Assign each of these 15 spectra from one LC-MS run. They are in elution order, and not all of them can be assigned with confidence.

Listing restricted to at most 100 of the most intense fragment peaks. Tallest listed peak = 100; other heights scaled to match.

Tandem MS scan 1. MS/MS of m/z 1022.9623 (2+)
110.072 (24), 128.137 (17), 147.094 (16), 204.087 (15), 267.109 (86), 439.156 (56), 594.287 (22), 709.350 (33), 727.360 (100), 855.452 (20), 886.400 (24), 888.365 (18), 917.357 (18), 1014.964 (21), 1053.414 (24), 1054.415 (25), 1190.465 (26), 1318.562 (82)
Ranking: {"HEGDEGPGHHHKPGLGEGTP": 0.90}
Fragment annotation: y8 at 727.36; b2 at 267.11; b12 at 1318.56; b4 at 439.16; y8-H2O at 709.35; b11 at 1190.47; b10 isotope at 1054.42; b10 at 1053.41; b17 2+ at 886.40; imm H at 110.07; y9 at 855.45

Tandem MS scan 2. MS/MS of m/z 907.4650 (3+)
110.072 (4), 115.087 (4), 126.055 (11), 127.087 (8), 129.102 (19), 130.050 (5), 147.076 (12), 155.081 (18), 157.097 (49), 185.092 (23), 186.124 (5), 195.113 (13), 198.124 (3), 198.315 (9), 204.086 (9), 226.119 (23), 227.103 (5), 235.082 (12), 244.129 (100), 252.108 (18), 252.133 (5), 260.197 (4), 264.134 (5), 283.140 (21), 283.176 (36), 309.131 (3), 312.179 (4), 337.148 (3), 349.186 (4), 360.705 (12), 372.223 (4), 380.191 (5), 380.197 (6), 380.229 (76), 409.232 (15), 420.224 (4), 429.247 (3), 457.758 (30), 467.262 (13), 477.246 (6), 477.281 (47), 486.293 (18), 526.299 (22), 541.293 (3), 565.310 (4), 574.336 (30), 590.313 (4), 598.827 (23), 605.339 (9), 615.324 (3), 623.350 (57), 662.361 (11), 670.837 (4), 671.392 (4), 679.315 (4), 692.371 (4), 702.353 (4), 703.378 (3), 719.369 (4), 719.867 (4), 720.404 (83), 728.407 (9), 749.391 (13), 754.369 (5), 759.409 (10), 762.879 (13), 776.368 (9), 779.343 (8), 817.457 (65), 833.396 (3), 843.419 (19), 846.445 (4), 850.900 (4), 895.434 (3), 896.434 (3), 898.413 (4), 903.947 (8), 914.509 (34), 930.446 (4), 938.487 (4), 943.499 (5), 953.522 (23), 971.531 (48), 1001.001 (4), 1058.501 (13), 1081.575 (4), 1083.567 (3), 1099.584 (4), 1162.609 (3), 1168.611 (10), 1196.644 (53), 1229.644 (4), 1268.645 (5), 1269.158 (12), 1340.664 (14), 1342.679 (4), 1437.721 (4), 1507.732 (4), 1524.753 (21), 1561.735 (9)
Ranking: unassigned

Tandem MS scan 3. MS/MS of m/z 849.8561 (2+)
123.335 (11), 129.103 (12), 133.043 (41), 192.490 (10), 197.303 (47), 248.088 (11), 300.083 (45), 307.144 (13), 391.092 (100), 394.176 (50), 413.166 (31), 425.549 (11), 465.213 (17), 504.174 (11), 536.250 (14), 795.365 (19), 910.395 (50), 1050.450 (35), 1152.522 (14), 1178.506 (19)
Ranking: {"DDC[Carbamidomethyl]LQ[Deamidated]RDGTTAASC[Carbamidomethyl]K": 0.90}
Fragment annotation: b3 at 391.09; y9 at 910.40; y3 at 394.18; imm C(cam) at 133.04; y8 at 795.37; y11-NH3 at 1178.51; y4 at 465.21; y5 at 536.25; y2 at 307.14; y1-H2O at 129.10; b4 at 504.17

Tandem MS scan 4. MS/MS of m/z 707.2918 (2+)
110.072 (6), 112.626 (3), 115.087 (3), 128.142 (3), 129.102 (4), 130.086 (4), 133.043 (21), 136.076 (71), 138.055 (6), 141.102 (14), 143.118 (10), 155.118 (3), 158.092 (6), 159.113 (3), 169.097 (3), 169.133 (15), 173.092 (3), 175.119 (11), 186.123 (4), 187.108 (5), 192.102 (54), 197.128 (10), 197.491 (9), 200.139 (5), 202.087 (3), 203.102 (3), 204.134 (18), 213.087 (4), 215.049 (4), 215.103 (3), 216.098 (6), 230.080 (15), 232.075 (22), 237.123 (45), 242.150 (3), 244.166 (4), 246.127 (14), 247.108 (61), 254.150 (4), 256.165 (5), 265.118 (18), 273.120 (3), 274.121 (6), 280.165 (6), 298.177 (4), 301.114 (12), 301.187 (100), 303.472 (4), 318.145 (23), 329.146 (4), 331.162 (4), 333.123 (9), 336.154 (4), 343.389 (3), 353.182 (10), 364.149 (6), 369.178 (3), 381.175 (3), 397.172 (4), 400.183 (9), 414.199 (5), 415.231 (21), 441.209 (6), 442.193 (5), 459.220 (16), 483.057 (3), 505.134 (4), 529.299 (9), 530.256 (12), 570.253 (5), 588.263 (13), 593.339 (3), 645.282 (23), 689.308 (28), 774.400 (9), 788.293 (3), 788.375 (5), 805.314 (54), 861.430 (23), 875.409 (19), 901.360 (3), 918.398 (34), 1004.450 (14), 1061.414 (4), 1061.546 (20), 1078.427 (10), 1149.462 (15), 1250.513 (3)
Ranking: not identified

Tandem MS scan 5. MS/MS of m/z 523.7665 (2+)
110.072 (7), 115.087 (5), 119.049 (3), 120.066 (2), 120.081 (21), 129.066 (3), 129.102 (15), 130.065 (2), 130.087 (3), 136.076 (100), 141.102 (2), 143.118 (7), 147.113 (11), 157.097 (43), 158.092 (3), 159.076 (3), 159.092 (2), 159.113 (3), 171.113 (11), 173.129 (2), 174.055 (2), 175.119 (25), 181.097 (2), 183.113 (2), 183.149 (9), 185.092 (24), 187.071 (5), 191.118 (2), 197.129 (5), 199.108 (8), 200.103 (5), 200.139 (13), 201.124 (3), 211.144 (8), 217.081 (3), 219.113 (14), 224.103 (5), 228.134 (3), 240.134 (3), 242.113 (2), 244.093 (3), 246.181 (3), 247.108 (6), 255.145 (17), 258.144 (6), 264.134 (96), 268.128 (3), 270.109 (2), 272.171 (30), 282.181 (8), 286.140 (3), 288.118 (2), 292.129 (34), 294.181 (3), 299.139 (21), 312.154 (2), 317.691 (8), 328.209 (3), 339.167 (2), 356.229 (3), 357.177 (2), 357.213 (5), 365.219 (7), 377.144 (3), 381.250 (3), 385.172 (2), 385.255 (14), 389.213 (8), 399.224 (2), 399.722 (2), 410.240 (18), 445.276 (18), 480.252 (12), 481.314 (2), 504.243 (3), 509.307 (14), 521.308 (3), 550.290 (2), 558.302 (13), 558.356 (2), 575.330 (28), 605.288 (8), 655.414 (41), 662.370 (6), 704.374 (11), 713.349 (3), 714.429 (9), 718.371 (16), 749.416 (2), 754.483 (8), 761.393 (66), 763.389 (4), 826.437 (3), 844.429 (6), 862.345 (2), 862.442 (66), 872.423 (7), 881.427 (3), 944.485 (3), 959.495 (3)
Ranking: {"SPTGEW[Trp->Kynurenin]LPR": 0.90}
Fragment annotation: y6 at 761.39; y7 at 862.44; a2 at 157.10; y2 at 272.17; y4 at 575.33; y1 at 175.12; b2 at 185.09; y2-NH3 at 255.15; y3 at 385.26; y4-NH3 at 558.30; y8 2+ at 480.25; y5 at 704.37; b8 at 872.42; y7-H2O at 844.43; a3 at 258.14; b3 at 286.14; GEW[Trp->Kynurenin] internal at 377.14; y8 at 959.50; y1-NH3 at 158.09; b3-H2O at 268.13; imm W at 159.09; TGE internal at 288.12; TGE-H2O internal at 270.11; PTGE internal at 385.17

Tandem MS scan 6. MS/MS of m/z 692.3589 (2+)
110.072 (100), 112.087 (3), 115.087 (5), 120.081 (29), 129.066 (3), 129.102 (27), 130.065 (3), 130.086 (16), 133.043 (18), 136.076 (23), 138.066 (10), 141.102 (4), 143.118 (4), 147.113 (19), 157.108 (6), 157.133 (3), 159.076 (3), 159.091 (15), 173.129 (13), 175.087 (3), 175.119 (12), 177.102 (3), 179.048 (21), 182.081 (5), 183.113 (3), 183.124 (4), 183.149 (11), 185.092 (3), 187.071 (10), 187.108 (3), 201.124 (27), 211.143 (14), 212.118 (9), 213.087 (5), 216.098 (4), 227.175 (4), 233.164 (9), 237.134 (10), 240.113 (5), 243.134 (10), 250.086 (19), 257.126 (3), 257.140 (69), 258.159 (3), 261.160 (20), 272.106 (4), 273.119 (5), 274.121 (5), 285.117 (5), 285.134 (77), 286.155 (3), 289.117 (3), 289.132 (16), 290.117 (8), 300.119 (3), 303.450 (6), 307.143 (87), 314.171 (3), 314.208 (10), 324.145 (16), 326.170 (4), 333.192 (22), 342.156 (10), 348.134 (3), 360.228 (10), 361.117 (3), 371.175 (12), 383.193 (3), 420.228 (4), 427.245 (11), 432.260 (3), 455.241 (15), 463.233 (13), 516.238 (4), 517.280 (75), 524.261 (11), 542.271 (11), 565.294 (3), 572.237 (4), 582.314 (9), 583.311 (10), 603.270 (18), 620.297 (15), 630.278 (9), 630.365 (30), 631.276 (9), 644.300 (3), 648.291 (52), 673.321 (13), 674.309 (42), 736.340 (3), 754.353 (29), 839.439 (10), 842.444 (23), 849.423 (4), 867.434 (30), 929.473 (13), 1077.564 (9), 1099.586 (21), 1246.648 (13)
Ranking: {"HFGLSPDLPIC[Carbamidomethyl]K": 0.99}
Fragment annotation: imm H at 110.07; y2 at 307.14; b2 at 285.13; y4 at 517.28; a2 at 257.14; y5 at 630.37; b8 at 867.43; imm F at 120.08; b7 at 754.35; LS internal at 201.12; y1-H2O at 129.10; y7 at 842.44; y10 at 1099.59; y1 at 147.11; imm C(cam) at 133.04; y1-NH3 at 130.09; y2-H2O at 289.13; b3-H2O at 324.15; b4 at 455.24; LP internal at 211.14; y11 at 1246.65; LS-CO internal at 173.13; y8 at 929.47; PIC[Carbamidomethyl] internal at 371.18; LP-CO internal at 183.15; b5-H2O at 524.26; b5 at 542.27; a4 at 427.25; a8 at 839.44; b3 at 342.16; b10 at 1077.56; y2-NH3 at 290.12; PD internal at 213.09; IC[Carbamidomethyl] internal at 274.12; y3 at 420.23; PDL internal at 326.17; b8-H2O at 849.42; SPD internal at 300.12; SP internal at 185.09; LS-H2O internal at 183.11; b7-H2O at 736.34

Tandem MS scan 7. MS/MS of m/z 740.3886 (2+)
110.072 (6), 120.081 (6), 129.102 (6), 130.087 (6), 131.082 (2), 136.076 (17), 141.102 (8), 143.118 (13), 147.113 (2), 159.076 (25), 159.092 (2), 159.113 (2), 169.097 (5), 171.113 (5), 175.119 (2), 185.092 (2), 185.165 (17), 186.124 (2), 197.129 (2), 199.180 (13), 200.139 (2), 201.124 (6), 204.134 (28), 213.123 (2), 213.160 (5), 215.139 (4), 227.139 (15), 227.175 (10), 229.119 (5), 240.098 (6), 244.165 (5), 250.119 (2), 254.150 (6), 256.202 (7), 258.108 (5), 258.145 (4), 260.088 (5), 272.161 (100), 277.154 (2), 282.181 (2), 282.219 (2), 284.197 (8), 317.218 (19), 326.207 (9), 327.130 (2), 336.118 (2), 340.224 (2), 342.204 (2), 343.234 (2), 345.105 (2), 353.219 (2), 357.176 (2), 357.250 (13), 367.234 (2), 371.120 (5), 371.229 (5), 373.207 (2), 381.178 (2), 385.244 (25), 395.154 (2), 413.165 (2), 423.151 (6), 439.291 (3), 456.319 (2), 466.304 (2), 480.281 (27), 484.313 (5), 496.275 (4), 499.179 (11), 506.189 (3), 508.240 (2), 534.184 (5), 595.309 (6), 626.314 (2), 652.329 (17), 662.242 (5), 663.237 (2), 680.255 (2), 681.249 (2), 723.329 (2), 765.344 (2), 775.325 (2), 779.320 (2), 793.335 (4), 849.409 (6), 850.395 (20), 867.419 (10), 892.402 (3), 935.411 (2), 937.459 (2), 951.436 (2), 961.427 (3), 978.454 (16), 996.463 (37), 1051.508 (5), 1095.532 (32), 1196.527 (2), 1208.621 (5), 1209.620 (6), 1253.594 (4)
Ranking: no reliable match

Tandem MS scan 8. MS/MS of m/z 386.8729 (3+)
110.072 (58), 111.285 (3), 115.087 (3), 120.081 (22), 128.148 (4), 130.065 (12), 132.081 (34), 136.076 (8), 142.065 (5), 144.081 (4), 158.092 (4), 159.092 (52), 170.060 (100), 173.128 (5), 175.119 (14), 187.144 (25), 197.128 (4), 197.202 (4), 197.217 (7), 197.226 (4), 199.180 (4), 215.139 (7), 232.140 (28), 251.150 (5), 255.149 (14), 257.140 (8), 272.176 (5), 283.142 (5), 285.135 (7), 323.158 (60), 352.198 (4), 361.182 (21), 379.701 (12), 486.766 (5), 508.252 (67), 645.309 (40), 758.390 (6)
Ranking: {"WLTLHFEGR": 0.99}
Fragment annotation: y4 at 508.25; y5 2+ at 323.16; imm H at 110.07; imm W at 159.09; y5 at 645.31; y2 at 232.14; LT-CO internal at 187.14; imm F at 120.08; y3 at 361.18; y1 at 175.12; y6 2+ at 379.70; HF-CO internal at 257.14; HF internal at 285.14; LT internal at 215.14; y6 at 758.39; y8 2+ at 486.77; LH internal at 251.15; a2 at 272.18; LT-H2O internal at 197.13; TLH internal at 352.20; y1-NH3 at 158.09

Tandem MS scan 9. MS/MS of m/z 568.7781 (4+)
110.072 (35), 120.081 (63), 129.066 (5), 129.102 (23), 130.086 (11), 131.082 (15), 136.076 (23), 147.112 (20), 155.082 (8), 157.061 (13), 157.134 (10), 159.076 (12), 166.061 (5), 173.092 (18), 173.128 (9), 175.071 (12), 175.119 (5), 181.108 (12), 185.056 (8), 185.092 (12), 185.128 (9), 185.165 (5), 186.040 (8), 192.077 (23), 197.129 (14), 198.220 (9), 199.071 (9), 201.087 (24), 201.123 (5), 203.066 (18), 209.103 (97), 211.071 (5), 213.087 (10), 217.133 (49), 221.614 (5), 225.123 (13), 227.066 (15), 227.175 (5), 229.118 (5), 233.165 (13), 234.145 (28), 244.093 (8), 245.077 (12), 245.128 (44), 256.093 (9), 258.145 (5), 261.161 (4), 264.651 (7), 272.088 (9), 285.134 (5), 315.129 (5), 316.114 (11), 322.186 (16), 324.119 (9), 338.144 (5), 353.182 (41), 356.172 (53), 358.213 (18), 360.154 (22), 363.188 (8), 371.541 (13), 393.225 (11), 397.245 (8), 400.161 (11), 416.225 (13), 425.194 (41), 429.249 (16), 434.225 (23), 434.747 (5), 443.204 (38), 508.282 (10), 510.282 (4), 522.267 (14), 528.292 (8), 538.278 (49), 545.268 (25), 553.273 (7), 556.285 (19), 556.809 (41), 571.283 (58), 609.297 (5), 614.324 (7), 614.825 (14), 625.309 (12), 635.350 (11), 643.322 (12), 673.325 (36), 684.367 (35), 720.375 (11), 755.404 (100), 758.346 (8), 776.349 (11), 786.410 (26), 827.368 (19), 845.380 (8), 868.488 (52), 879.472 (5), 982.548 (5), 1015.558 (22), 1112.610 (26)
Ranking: {"AHFSISN[Deamidated]SAEDPFIAIHAESK": 0.98}
Fragment annotation: y7 at 755.40; b2 at 209.10; imm F at 120.08; y5 at 571.28; b3 at 356.17; y8 at 868.49; PF-CO internal at 217.13; b5-H2O at 538.28; PF internal at 245.13; y10 2+ at 556.81; b4-H2O at 425.19; b4 at 443.20; y6 at 684.37; imm H at 110.07; y2 at 234.15; y10 at 1112.61; AE internal at 201.09; y4 at 434.23; y1-H2O at 129.10; y9 at 1015.56; DPF internal at 360.15; y1 at 147.11; b8-H2O at 827.37; b5 at 556.29; y3-H2O 2+ at 173.09; SN[Deamidated] internal at 203.07; PFI internal at 358.21; AIH internal at 322.19; PFIA internal at 429.25; SA-CO internal at 131.08; ED-H2O internal at 227.07; y10 3+ at 371.54; FI-CO internal at 233.17; SA internal at 159.08; SN[Deamidated]-CO internal at 175.07; ED internal at 245.08; DP-CO internal at 185.09; b6-H2O at 625.31; a2 at 181.11; b6 at 643.32; y1-NH3 at 130.09; AIHA internal at 393.23; AED internal at 316.11; DP internal at 213.09; y9 2+ at 508.28; IA-CO internal at 157.13; SI-CO internal at 173.13; IA internal at 185.13; b7 at 758.35; SN[Deamidated]-H2O internal at 185.06; a5 at 528.29; b8 at 845.38; y3 at 363.19; y11 2+ at 614.32; y5-H2O at 553.27; SI internal at 201.12; y8 2+ at 434.75; HF internal at 285.13; HAE internal at 338.14; FI internal at 261.16

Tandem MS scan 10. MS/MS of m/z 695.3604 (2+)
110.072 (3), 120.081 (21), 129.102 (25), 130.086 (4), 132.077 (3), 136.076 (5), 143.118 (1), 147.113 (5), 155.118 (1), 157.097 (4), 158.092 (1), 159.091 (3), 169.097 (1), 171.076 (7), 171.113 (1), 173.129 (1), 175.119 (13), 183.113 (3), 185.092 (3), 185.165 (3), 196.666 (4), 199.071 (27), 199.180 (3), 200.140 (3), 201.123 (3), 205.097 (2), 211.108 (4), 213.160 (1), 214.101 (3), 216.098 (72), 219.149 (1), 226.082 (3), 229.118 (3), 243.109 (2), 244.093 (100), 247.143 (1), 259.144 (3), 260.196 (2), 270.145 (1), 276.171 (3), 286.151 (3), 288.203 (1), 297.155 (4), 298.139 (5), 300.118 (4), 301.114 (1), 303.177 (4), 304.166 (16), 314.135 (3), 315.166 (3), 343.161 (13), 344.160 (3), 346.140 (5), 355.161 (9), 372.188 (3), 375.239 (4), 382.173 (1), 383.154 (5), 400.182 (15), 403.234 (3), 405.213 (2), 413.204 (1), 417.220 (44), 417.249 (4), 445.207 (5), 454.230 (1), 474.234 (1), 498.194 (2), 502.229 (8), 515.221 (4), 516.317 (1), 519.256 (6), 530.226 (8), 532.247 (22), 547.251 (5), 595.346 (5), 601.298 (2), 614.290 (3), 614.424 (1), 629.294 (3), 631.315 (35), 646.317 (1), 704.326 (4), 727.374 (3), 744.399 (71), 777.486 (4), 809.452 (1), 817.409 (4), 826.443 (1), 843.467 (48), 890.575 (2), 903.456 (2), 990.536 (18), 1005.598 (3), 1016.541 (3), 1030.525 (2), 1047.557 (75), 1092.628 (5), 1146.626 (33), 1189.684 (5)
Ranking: {"[Carbamidomethyl]-GEVGFVLVDNQR": 0.55, "GE[Carbamidomethyl]VGFVLVDNQR": 0.15, "none of these": 0.30}
Localization is not certain.
Fragment annotation (top candidate): b2 at 244.09; y9 at 1047.56; a2 at 216.10; y6 at 744.40; y7 at 843.47; y3 at 417.22; y5 at 631.32; y10 at 1146.63; VG-CO internal at 129.10; y4 at 532.25; imm F at 120.08; y8 at 990.54; VGF internal at 304.17; b4 at 400.18; b3 at 343.16; y1 at 175.12; a5 at 519.26; b5 at 547.25; GFVL internal at 417.25; VG internal at 157.10; y2 at 303.18; y4-NH3 at 515.22; EV-H2O internal at 211.11; y6-NH3 at 727.37; a3 at 315.17; b2-H2O at 226.08; VL-CO internal at 185.17; EV-CO internal at 201.12; y2-NH3 at 286.15; VGFV internal at 403.23; a4 at 372.19; EV internal at 229.12; y5-NH3 at 614.29; NQ internal at 243.11; GF internal at 205.10; y9-NH3 at 1030.53; b6 at 646.32; y7-NH3 at 826.44; y1-NH3 at 158.09; FV-CO internal at 219.15; VL internal at 213.16; FV internal at 247.14; b4-H2O at 382.17

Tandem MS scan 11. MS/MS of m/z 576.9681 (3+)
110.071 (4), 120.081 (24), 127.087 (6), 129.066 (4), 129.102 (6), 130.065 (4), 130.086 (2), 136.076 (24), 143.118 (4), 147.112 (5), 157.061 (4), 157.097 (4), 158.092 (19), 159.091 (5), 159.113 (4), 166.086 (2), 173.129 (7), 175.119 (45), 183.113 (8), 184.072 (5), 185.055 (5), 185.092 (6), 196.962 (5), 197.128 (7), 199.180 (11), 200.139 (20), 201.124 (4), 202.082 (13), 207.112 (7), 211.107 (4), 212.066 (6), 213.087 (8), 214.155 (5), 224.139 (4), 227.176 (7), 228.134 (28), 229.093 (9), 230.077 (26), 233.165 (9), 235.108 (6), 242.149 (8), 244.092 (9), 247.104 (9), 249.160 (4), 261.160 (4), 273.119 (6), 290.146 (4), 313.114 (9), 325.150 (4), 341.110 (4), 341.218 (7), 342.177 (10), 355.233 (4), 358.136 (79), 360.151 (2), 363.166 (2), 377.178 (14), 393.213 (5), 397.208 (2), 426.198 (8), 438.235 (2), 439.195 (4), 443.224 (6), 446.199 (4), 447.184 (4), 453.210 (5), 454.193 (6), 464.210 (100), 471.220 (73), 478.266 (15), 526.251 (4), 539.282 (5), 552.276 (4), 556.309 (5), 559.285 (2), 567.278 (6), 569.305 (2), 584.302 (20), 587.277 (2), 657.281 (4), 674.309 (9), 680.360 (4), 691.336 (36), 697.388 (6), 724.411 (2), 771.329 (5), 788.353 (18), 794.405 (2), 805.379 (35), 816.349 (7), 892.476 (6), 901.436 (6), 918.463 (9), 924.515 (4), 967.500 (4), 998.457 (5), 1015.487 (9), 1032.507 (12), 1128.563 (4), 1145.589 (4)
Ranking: {"[Carbamidomethyl]-GDQLILNLNNISSDR": 0.60, "GD[Carbamidomethyl]QLILNLNNISSDR": 0.10, "none of these": 0.30}
Localization is not certain.
Fragment annotation (top candidate): y4 at 464.21; b3 at 358.14; b4 at 471.22; y1 at 175.12; y6 at 691.34; y7 at 805.38; LN internal at 228.13; b2 at 230.08; b5 at 584.30; LN-CO internal at 200.14; y1-NH3 at 158.09; y7-NH3 at 788.35; y3 at 377.18; a2 at 202.08; y9 at 1032.51; LI-CO internal at 199.18; NLN internal at 342.18; y8 at 918.46; DQ internal at 244.09; y9-NH3 at 1015.49; NN internal at 229.09; y6-NH3 at 674.31; QL internal at 242.15; IS-H2O internal at 183.11; LI internal at 227.18; IS-CO internal at 173.13; ILN internal at 341.22; b5-NH3 at 567.28; b2-H2O at 212.07; b6 at 697.39; y2-NH3 at 273.12; a4 at 443.22; y8-NH3 at 901.44; b4-NH3 at 454.19; QL-CO internal at 214.16; b4-H2O at 453.21; a5 at 556.31; b3-NH3 at 341.11; y4-NH3 at 447.18; IS internal at 201.12; QLI internal at 355.23; b6-NH3 at 680.36; b8 at 924.52; y2 at 290.15; y10-NH3 at 1128.56; y10 at 1145.59; y4-H2O at 446.20; y5-H2O at 559.29; y3-NH3 at 360.15; b7-NH3 at 794.41

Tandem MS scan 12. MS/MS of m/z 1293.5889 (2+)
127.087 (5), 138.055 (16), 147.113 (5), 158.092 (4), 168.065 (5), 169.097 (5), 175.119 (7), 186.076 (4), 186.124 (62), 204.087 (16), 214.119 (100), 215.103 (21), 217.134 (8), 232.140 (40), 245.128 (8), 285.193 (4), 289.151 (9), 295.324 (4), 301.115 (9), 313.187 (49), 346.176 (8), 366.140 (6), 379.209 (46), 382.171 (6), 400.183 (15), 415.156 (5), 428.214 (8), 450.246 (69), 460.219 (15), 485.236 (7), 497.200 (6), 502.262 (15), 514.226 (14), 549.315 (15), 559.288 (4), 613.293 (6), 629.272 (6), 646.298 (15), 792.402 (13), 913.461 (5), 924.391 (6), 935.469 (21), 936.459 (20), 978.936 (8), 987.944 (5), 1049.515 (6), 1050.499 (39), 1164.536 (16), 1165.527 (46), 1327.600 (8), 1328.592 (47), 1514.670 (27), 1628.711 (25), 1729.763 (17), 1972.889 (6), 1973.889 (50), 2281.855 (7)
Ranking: {"NVVDGQPFTNWYDNGSNQ[Deamidated]VAFGR": 0.55, "NVVDGQPFTNWYDNGSN[Deamidated]QVAFGR": 0.30, "NVVDGQPFTNWYDN[Deamidated]GSNQVAFGR": 0.15}
Localization is not certain.
Fragment annotation (top candidate): b2 at 214.12; y4 at 450.25; a2 at 186.12; y17 at 1973.89; b3 at 313.19; y12 at 1328.59; y3 at 379.21; y11 at 1165.53; y2 at 232.14; y10 at 1050.50; y13 at 1514.67; y14 at 1628.71; VD internal at 215.10; y9 at 936.46; y15 at 1729.76; PFTN internal at 460.22; y5 at 549.32; PFTNW internal at 646.30; VDGQ internal at 400.18; y7 at 792.40; DGQ internal at 301.12; y17-NH3 2+ at 978.94; PFT internal at 346.18; PF internal at 245.13; PF-CO internal at 217.13; b4 at 428.21; b5 at 485.24; y1 at 175.12; b6 at 613.29; a3 at 285.19; y1-NH3 at 158.09

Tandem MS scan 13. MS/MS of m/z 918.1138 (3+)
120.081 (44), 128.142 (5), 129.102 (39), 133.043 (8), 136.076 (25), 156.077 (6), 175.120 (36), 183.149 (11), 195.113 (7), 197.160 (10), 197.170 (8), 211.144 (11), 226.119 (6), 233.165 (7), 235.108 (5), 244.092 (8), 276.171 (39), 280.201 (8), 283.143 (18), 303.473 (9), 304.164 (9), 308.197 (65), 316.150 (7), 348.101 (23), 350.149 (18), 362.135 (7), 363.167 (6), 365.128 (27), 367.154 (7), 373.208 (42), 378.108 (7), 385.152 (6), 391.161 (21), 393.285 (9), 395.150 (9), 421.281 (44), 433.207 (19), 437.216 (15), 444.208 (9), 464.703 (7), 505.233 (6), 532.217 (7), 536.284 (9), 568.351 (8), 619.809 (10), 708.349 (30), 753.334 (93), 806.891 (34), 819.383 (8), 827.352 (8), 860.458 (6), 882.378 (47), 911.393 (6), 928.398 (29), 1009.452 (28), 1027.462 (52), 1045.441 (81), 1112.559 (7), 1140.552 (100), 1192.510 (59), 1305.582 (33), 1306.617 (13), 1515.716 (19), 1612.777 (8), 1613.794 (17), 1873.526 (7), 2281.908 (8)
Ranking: {"[Carbamidomethyl]-VFEPC[Carbamidomethyl]HTVIPPLLFYEGC[Carbamidomethyl]VFDR": 0.70, "none of these": 0.30}
Fragment annotation: b9 at 1140.55; y6 at 753.33; y8 at 1045.44; IPP internal at 308.20; y9 at 1192.51; b8 at 1027.46; y7 at 882.38; imm F at 120.08; IPPL internal at 421.28; a1 at 129.10; a2 at 276.17; y1 at 175.12; y13 2+ at 806.89; y10 at 1305.58; PC[Carbamidomethyl]HTVI internal at 708.35; b7 at 928.40; b8-H2O at 1009.45; imm Y at 136.08; b3 at 433.21; y12 at 1515.72; y3 at 437.22; IP internal at 211.14; IP-CO internal at 183.15; y4 at 536.28; b2 at 304.16; PC[Carbamidomethyl]H internal at 395.15; y13 at 1612.78; PPLLF internal at 568.35; imm C(cam) at 133.04; b6 at 827.35; a9 at 1112.56; PP internal at 195.11; b7 2+ at 464.70; b8-H2O 2+ at 505.23

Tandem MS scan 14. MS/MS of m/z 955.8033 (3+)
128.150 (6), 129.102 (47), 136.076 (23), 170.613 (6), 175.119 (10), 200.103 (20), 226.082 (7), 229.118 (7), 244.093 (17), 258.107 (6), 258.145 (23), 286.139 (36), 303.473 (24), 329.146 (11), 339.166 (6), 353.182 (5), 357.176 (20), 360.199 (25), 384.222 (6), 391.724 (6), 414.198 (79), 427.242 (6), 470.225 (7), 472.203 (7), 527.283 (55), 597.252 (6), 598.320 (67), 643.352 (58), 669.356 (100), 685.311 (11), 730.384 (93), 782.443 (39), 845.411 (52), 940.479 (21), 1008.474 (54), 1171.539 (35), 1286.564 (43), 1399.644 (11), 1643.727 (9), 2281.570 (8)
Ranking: {"[Carbamidomethyl]-VEQIAAIAQELNELDYYDSPSVNAR": 0.75, "none of these": 0.25}
Fragment annotation: b6 at 669.36; y7 at 730.38; b3 at 414.20; b5 at 598.32; y6 at 643.35; b4 at 527.28; y9 at 1008.47; y8 at 845.41; a1 at 129.10; y11 at 1286.56; b7 at 782.44; b2 at 286.14; y10 at 1171.54; y3 at 360.20; imm Y at 136.08; a2 at 258.15; AQ internal at 200.10; ELN internal at 357.18; NE internal at 244.09; y12 at 1399.64; AQE internal at 329.15; y1 at 175.12; NELD internal at 472.20; NE-H2O internal at 226.08; LD internal at 229.12; EQ internal at 258.11; QIAA internal at 384.22; ELN-H2O internal at 339.17

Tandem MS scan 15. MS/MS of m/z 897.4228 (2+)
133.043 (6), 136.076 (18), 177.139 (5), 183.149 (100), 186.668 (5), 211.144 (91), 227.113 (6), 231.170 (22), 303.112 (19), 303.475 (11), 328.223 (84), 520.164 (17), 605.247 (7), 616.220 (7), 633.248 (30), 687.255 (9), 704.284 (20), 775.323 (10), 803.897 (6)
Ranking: {"[Carbamidomethyl]-NMC[Carbamidomethyl]GLAAC[Carbamidomethyl]ASYPIPLV": 0.40, "none of these": 0.60}
Fragment annotation: PI-CO internal at 183.15; PI internal at 211.14; y3 at 328.22; b5 at 633.25; y2 at 231.17; b6 at 704.28; b2 at 303.11; imm Y at 136.08; b4 at 520.16; b7 at 775.32; b6-NH3 at 687.26; b5-NH3 at 616.22; imm C(cam) at 133.04

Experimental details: Sample: Homo sapiens. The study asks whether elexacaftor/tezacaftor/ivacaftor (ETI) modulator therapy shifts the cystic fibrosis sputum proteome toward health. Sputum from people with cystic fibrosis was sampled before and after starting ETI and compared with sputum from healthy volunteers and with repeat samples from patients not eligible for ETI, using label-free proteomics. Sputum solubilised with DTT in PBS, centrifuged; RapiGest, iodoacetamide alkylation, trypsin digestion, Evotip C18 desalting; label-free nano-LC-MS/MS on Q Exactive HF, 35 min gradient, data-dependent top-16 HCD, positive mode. Recorded for this sample: material: sputum. Digestion was done with trypsin. Mass spectrometer: Q Exactive HF.